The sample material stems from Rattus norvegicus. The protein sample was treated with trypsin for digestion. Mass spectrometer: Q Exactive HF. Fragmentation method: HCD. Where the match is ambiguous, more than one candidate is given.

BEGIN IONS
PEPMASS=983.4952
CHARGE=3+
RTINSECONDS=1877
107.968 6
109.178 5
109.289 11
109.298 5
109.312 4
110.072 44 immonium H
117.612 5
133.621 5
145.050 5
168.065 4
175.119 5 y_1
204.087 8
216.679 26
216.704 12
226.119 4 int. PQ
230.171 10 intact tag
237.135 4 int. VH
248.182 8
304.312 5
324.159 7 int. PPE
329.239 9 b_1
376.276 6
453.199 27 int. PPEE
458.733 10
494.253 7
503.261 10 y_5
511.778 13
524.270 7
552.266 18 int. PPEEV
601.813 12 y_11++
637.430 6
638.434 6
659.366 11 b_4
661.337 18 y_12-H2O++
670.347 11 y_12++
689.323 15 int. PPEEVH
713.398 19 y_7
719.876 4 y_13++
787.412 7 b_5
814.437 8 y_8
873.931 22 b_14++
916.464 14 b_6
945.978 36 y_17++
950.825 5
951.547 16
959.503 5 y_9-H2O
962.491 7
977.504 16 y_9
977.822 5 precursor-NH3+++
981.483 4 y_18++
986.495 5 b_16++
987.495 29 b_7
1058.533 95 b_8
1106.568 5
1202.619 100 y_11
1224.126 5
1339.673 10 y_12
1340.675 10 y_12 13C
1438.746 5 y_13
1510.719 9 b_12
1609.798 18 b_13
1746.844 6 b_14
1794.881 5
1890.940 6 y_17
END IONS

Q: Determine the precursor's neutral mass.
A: The calculation (m/z − 1.00728) × 3 returns 2947.464 Da.

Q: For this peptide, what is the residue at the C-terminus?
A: Arginine [R].

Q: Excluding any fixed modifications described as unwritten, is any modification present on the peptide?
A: Yes, it has a TMT 6/10/11-plex tag on the N-terminus.

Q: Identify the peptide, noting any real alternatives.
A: (+229.16)-VSNEQEAAPPEEVHPQYTPLPSGSR
Confidence: secure

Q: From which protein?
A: Leucine rich melanocyte differentiation associated (Lrmda, A0A8I6GL34), residues 176 to 200.